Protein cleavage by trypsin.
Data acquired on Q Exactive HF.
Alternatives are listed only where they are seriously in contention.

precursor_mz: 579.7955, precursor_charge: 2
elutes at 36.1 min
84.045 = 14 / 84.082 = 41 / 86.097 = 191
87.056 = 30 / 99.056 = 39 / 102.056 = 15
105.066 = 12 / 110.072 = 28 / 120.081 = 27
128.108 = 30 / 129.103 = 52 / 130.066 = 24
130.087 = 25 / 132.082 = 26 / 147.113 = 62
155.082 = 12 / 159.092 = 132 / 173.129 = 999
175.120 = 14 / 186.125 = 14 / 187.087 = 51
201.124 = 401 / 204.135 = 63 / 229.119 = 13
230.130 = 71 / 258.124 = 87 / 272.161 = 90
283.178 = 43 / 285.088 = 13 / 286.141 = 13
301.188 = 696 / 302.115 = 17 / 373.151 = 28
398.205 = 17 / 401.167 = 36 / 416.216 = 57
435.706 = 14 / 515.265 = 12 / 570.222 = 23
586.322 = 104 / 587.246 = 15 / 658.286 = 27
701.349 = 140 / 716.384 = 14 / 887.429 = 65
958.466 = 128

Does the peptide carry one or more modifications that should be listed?
None.

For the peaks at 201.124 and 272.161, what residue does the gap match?
The spacing of 71.037 matches alanine (A), whose residue mass is 71.037.

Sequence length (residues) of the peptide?
11 amino acid residues.

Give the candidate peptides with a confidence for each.
SIAWDGLDPGK (almost certain)

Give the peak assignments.
84.082  imm(K-NH3)
86.097  imm(L/I)
129.103  y1-H2O
130.087  y1-NH3
147.113  y1
155.082  int PG
159.092  imm(W)
173.129  a2
186.125  y2-H2O
201.124  b2
204.135  y2
229.119  int LD
230.130  int AW-CO
258.124  int AW
272.161  b3
283.178  y3-H2O
286.141  int DGL
301.188  y3
302.115  int WD
373.151  int AWD
398.205  y4-H2O
401.167  int DGLD
416.216  y4
435.706  y8-NH3++
586.322  y6
701.349  y7
887.429  y8
958.466  y9

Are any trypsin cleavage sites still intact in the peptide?
No.

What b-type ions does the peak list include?
b2 and b3.

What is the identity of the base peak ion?
The ion at m/z 173.129 is a2, corresponding to the first 2 residues (SI), charge 1+, minus CO.

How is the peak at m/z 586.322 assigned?
Ion: y6. m/z: 586.322. Corresponds to the last 6 residues (GLDPGK), charge 1+.